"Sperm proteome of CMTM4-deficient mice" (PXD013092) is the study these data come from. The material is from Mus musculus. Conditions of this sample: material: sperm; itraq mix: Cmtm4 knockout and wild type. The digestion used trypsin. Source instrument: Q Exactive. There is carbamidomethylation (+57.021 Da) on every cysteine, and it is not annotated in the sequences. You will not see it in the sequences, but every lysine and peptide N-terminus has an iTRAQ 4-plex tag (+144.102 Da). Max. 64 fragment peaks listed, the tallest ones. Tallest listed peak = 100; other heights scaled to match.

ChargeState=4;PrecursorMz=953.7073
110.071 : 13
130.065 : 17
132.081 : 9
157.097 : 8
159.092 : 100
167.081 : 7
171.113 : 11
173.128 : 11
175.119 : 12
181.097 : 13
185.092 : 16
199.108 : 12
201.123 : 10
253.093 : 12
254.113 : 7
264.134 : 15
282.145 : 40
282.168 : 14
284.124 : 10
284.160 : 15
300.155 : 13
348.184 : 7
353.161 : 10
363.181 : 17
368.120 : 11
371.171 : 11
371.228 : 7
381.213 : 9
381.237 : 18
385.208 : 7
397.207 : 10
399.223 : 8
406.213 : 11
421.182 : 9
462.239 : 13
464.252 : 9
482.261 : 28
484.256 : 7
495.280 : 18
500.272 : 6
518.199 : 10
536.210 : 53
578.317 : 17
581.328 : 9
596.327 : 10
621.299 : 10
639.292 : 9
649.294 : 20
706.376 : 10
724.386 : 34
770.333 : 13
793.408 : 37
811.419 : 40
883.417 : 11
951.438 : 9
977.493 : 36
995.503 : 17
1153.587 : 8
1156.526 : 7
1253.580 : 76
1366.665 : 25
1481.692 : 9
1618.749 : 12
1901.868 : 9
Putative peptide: HVNTQSPSWMPTTVTVPADHDIPSWLMFEGMR
ID confidence: 0.99
Modified residues: only the fixed ones; Cleavages seen: 18 of 31; Precursor neutral mass: 3810.800 Da; Order taken from the database: P7-S8, W9-V16, P17-D19, S24-W25, F28-E29, G30-M31
Labelled peaks: imm H = 110.071, int SP-CO = 157.097, imm W = 159.092, int SP-H2O = 167.081, int PT-CO = 171.113, int TV-CO = 173.128, y1 = 175.119, int PT-H2O = 181.097, int SP = 185.092, int PT = 199.108, int TV = 201.123, int DH = 253.093, int PTT-H2O = 282.145, b1 = 282.168, int PAD = 284.124, int PTT = 300.155, int PSW-H2O = 353.161, y3 = 363.181, int DHD = 368.120, int PSW = 371.171, b2 = 381.237, b6-H2O 2+ = 397.207, int PTTV = 399.223, b6 2+ = 406.213, int PADH = 421.182, int IPSW = 484.256, b3 = 495.280, int PTTVT = 500.272, int PADHD = 536.210, b4-H2O = 578.317, b4 = 596.327, y5 = 639.292, int PADHDI = 649.294, b5-H2O = 706.376, b5 = 724.386, y6 = 770.333, b6-H2O = 793.408, b6 = 811.419, y7 = 883.417, y16 2+ = 951.438, b8-H2O = 977.493, b8 = 995.503, y9 = 1156.526, y10 = 1253.580, y11 = 1366.665, y12 = 1481.692, y13 = 1618.749, y16 = 1901.868